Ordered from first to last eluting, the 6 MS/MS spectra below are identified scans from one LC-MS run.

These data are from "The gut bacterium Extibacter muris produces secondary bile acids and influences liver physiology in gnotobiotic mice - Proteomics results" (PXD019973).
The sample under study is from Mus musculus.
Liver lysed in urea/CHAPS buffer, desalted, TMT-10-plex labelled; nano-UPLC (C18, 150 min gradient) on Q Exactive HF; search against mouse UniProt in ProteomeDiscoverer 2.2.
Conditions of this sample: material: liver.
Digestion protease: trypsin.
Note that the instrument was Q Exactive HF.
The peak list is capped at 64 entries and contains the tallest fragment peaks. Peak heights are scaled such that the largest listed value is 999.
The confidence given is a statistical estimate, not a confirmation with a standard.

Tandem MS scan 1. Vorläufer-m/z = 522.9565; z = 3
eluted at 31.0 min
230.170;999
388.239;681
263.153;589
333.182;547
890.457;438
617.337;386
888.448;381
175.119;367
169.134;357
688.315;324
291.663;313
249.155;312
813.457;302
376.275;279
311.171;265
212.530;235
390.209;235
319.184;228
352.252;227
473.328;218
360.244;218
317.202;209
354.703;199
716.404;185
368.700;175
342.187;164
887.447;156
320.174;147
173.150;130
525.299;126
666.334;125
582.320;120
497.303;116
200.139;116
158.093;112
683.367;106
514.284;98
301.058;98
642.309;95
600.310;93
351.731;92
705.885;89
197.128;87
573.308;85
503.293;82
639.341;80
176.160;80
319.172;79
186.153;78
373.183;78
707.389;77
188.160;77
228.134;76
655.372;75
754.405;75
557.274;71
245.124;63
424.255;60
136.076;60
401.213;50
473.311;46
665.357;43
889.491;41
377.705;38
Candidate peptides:
1) [TMT6plex]-SAHGTAPVNIAGSR 99%
PTMs: a TMT 6/10/11-plex tag on the N-terminus
Precursor error: -0.0 ppm
Explained intensity: 62%
From protein: Serine/arginine repetitive matrix protein 2 (Srrm2, Q8BTI8)
Position in protein: 2296-2309
Order not fixed by the main ion series: G12-S13
Identified fragments:
| m/z | ion |
|---|---|
| 158.093 | y1-17 |
| 169.134 | internal PV-28 |
| 175.119 | y1 |
| 197.128 | internal PV |
| 200.139 | internal NI-28 |
| 228.134 | internal NI |
| 230.170 | intact tag |
| 245.124 | y2-17 |
| 263.153 | b3^2+ |
| 291.663 | b4^2+ |
| 311.171 | internal PVN |
| 317.202 | b1 |
| 319.172 | y3 |
| 333.182 | b5-18^2+ |
| 342.187 | b5^2+ |
| 360.244 | a2 |
| 368.700 | b6-18^2+ |
| 373.183 | y4-17 |
| 377.705 | b6^2+ |
| 388.239 | b2 |
| 390.209 | y4 |
| 424.255 | internal PVNI |
| 497.303 | a3 |
| 503.293 | y5 |
| 525.299 | b3 |
| 582.320 | b4 |
| 600.310 | y6-17 |
| 617.337 | y6 |
| 655.372 | a5 |
| 665.357 | b5-18 |
| 683.367 | b5 |
| 716.404 | y7 |
| 754.405 | b6 |
| 813.457 | y8 |

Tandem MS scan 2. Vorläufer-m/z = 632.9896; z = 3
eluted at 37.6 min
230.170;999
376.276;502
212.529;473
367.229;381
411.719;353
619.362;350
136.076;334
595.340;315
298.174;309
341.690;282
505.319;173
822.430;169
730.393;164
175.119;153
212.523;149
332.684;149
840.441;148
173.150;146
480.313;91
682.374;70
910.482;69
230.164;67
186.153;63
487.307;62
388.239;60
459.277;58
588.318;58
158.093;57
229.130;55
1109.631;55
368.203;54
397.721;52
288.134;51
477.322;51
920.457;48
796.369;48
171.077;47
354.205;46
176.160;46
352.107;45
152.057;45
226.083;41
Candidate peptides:
1) [TMT6plex]-HIDSASM[Oxidation]YQNEK[TMT6plex] 99%
PTMs: a TMT 6/10/11-plex tag on the N-terminus, oxidation on M7 and a TMT 6/10/11-plex tag on K12
Precursor error: +0.9 ppm
Explained intensity: 72%
From protein: Estradiol 17 beta-dehydrogenase 5 (Akr1c6, P70694)
Position in protein: 48-59
Order not fixed by the main ion series: A5-S6, Y8-Q9
Identified fragments:
| m/z | ion |
|---|---|
| 136.076 | imm Y |
| 230.170 | intact tag |
| 298.174 | b3^2+ |
| 332.684 | b4-18^2+ |
| 341.690 | b4^2+ |
| 367.229 | b1 |
| 368.203 | b5-18^2+ |
| 376.276 | y1 |
| 411.719 | b6-18^2+ |
| 480.313 | b2 |
| 487.307 | y2-18 |
| 505.319 | y2 |
| 595.340 | b3 |
| 619.362 | y3 |
| 682.374 | b4 |
| 730.393 | y4-17 |
| 822.430 | b6-18 |
| 840.441 | b6 |
| 910.482 | y5 |

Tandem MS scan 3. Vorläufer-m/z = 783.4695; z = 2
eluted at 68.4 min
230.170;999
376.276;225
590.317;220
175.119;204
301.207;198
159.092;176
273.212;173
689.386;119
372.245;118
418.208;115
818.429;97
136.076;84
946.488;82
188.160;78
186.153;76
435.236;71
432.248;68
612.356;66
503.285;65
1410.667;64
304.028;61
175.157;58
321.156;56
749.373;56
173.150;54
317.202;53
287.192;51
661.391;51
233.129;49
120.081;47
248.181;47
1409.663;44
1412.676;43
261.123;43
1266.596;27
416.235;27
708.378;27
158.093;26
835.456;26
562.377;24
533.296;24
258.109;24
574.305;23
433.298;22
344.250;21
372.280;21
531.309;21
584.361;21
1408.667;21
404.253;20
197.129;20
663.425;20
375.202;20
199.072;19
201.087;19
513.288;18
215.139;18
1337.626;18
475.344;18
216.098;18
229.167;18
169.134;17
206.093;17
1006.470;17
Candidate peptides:
1) [TMT6plex]-AAMSVTLTSVK[TMT6plex] 99%
PTMs: a TMT 6/10/11-plex tag on the N-terminus and a TMT 6/10/11-plex tag on K11
Precursor error: -1.3 ppm
Explained intensity: 48%
From protein: Sorbin and SH3 domain-containing protein 2 (Sorbs2, Q3UTJ2)
Position in protein: 13-23
Order not fixed by the main ion series: T6-L7
Identified fragments:
| m/z | ion |
|---|---|
| 230.170 | intact tag |
| 273.212 | a1 |
| 301.207 | b1 |
| 344.250 | a2 |
| 372.245 | b2 |
| 376.276 | y1 |
| 475.344 | y2 |
| 503.285 | b3 |
| 562.377 | y3 |
| 590.317 | b4 |
| 661.391 | a5 |
| 663.425 | y4 |
| 689.386 | b5 |

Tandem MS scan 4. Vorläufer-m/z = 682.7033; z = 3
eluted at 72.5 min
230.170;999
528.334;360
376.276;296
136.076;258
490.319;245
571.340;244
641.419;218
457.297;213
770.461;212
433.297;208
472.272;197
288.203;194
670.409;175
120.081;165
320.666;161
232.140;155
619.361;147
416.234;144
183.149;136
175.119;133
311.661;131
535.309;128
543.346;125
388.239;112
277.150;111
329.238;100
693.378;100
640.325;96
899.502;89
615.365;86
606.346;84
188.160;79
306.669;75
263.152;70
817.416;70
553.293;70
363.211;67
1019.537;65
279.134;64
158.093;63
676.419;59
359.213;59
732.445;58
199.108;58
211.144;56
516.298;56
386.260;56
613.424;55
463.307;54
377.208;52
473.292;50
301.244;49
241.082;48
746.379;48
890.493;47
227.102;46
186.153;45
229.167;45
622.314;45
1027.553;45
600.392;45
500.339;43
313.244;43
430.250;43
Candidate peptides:
1) [TMT6plex]-AGNVVYGEPIAAGLGTDGR 90%
PTMs: a TMT 6/10/11-plex tag on the N-terminus
Precursor error: +6.6 ppm
Explained intensity: 33%
From protein: Dihydropyrimidinase (Dpys, Q9EQF5)
Position in protein: 264-282
Order not fixed by the main ion series: A1-N3, Y6-G7, P9-I10, A12-D17
Identified fragments:
| m/z | ion |
|---|---|
| 136.076 | imm Y |
| 158.093 | y1-17 |
| 175.119 | y1 |
| 230.170 | intact tag |
| 232.140 | y2 |
| 472.272 | b3 |
| 543.346 | a4 |
| 571.340 | b4 |
| 670.409 | b5 |
| 746.379 | y8 |
| 817.416 | y9 |
| 890.493 | b7 |
| 1019.537 | b8 |
| 1027.553 | y11 |
Probable second peptide in the scan: [TMT6plex]-VQALEEANNDLENK[TMT6plex], 3+, precursor 682.37. Ions: y1 376.276, b2 457.297, y2 490.319, b3 528.334, y3 619.361, b4 641.419, y4 732.445, b5 770.461, b6 899.502

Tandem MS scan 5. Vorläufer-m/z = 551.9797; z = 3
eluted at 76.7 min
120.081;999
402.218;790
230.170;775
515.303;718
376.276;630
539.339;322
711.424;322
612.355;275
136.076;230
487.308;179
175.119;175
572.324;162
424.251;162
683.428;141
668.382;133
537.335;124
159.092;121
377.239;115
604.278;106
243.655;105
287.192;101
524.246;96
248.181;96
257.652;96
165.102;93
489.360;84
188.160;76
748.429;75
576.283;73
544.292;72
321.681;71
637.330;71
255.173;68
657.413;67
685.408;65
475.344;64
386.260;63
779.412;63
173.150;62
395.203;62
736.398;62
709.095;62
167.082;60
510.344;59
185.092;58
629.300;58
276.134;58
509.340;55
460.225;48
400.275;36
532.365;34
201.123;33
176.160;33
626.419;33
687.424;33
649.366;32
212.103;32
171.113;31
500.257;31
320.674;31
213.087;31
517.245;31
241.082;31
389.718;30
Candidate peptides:
1) [TMT6plex]-GDIPVFQEYK[TMT6plex] 99%
PTMs: a TMT 6/10/11-plex tag on the N-terminus and a TMT 6/10/11-plex tag on K10
Precursor error: -0.4 ppm
Explained intensity: 63%
From protein: Cytochrome P450 2E1 (Cyp2e1, Q05421)
Position in protein: 101-110
Order not fixed by the main ion series: F6-Q7
Identified fragments:
| m/z | ion |
|---|---|
| 120.081 | imm F |
| 136.076 | imm Y |
| 230.170 | intact tag |
| 276.134 | internal FQ |
| 287.192 | b1 |
| 376.276 | y1 |
| 389.718 | y4-18^2+ |
| 402.218 | b2 |
| 487.308 | a3 |
| 515.303 | b3 |
| 539.339 | y2 |
| 612.355 | b4 |
| 668.382 | y3 |
| 683.428 | a5 |
| 711.424 | b5 |
| 779.412 | y4-17 |
Probable second peptide in the scan: [TMT6plex]-DDGSWEVIEGYR, 3+, precursor 552.27. Ions: y1 175.119, y3 395.203, b2 460.225, b3 517.245, y4 524.246, b4 604.278, y5 637.330, y6 736.398

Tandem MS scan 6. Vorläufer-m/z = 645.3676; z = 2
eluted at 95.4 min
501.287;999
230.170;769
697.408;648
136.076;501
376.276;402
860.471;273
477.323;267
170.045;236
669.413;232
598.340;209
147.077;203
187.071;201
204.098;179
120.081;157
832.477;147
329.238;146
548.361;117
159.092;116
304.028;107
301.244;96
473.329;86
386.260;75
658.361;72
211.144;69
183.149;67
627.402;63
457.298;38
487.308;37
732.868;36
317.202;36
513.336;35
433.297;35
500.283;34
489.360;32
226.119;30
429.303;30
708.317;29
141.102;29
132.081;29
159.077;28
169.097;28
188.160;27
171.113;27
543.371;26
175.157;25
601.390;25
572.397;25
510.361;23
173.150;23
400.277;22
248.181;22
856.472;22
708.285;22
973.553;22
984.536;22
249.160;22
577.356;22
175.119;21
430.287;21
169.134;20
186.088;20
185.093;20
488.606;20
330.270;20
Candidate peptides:
1) [TMT6plex]-VGDPVYLLGQ 99%
PTMs: a TMT 6/10/11-plex tag on the N-terminus
Precursor error: -1.8 ppm
Explained intensity: 64%
From protein: Mitochondrial amidoxime-reducing component 1 (Mtarc1, Q9CW42)
Position in protein: 331-340
Order not fixed by the main ion series: none
Identified fragments:
| m/z | ion |
|---|---|
| 136.076 | imm Y |
| 147.077 | y1 |
| 171.113 | internal LG |
| 186.088 | y2-18 |
| 187.071 | y2-17 |
| 204.098 | y2 |
| 230.170 | intact tag |
| 301.244 | a1 |
| 329.238 | b1 |
| 386.260 | b2 |
| 501.287 | b3 |
| 598.340 | b4 |
| 669.413 | a5 |
| 697.408 | b5 |
| 832.477 | a6 |
| 860.471 | b6 |
| 973.553 | b7 |